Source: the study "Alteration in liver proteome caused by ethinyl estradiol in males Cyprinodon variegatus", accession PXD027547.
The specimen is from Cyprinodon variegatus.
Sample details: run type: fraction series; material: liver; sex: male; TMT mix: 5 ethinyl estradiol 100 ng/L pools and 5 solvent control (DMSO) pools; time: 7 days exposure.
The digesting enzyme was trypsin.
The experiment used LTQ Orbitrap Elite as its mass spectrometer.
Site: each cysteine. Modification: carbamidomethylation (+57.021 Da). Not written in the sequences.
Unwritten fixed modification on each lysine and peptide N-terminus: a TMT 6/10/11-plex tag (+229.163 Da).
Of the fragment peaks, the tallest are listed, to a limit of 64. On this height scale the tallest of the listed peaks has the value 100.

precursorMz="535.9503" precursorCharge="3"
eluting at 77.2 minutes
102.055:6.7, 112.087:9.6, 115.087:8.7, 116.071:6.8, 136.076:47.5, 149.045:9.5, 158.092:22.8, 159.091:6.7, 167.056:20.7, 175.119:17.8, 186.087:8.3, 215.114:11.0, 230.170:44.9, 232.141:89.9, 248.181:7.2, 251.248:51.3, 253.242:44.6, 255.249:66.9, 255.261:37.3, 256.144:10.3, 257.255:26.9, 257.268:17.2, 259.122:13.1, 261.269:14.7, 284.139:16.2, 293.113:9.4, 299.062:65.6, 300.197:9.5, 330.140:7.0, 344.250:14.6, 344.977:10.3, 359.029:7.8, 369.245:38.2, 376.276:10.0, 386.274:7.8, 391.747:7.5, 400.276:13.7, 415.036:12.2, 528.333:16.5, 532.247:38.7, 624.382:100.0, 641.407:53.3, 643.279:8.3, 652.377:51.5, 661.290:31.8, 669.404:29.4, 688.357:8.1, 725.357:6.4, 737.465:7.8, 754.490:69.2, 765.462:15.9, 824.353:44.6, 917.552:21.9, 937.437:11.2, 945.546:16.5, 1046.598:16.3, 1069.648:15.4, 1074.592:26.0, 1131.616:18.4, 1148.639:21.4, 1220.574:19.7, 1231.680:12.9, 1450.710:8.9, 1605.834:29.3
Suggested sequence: RPWIYEGQDGR
Confidence: 0.99
Precursor error: +1.8 ppm; Bond coverage: 8 of 10; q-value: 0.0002; Measured neutral mass: 1604.829 Da; Order not shown by the fragments: P2-W3, Q8-D9
Peak identities:
102.055:6.7 <immonium E>, 112.087:9.6 <immonium R-NH3>, 115.087:8.7 <?>, 116.071:6.8 <?>, 136.076:47.5 <immonium Y>, 149.045:9.5 <?>, 158.092:22.8 <y1-NH3>, 159.091:6.7 <immonium W>, 167.056:20.7 <?>, 175.119:17.8 <y1>, 186.087:8.3 <?>, 215.114:11.0 <y2-NH3>, 230.170:44.9 <whole tag>, 232.141:89.9 <y2>, 248.181:7.2 <?>, 251.248:51.3 <?>, 253.242:44.6 <?>, 255.249:66.9 <?>, 255.261:37.3 <?>, 256.144:10.3 <?>, 257.255:26.9 <?>, 257.268:17.2 <?>, 259.122:13.1 <?>, 261.269:14.7 <?>, 284.139:16.2 <?>, 293.113:9.4 <?>, 299.062:65.6 <?>, 300.197:9.5 <?>, 330.140:7.0 <y3-NH3>, 344.250:14.6 <?>, 344.977:10.3 <?>, 359.029:7.8 <?>, 369.245:38.2 <?>, 376.276:10.0 <?>, 386.274:7.8 <b1>, 391.747:7.5 <b4(2+)>, 400.276:13.7 <?>, 415.036:12.2 <?>, 528.333:16.5 <?>, 532.247:38.7 <y5>, 624.382:100.0 <?>, 641.407:53.3 <a3>, 643.279:8.3 <y6-H2O>, 652.377:51.5 <b3-NH3>, 661.290:31.8 <y6>, 669.404:29.4 <b3>, 688.357:8.1 <?>, 725.357:6.4 <?>, 737.465:7.8 <?>, 754.490:69.2 <?>, 765.462:15.9 <b4-NH3>, 824.353:44.6 <y7>, 917.552:21.9 <a5>, 937.437:11.2 <y8>, 945.546:16.5 <b5>, 1046.598:16.3 <a6>, 1069.648:15.4 <?>, 1074.592:26.0 <b6>, 1131.616:18.4 <b7>, 1148.639:21.4 <?>, 1220.574:19.7 <y10>, 1231.680:12.9 <?>, 1450.710:8.9 <?>, 1605.834:29.3 <parent>